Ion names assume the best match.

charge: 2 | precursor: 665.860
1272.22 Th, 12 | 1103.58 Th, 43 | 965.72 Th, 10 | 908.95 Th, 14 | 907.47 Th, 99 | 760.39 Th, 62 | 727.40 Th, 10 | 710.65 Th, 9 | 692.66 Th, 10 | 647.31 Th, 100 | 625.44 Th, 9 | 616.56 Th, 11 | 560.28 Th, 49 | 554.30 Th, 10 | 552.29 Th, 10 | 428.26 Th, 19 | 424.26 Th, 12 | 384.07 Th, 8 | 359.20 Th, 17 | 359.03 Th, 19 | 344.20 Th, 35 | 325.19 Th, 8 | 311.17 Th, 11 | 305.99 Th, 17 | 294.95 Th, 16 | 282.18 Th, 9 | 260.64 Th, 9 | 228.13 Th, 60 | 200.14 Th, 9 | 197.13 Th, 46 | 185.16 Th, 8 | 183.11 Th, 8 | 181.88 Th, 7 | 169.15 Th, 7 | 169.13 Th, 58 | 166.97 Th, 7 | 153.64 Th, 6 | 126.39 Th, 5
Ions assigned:
647.31: y6
907.47: y8
760.39: y7
228.13: b2
169.13: int(PV-CO)
560.28: y5
197.13: int(PV)
1103.58: y10
344.20: int(PVF)
359.20: y3
424.26: b4
311.17: int(NPV)
552.29: y10^2
554.30: b5-NH3
200.14: a2
325.19: b3
Candidates: {"INPVFLSSNPSR": "99%"}
Modifications: none | Elemental formula: C59H95N17O18 | Calculated mass: 1329.7041 Da | Explained intensity: 73% | From protein: Polyhomeotic-like protein 1 (PHC1, P78364) | Protein positions: 928-939 | Precursor neutral mass: 1329.705 Da

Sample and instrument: Organism: Homo sapiens. Precursor fragmentation: HCD.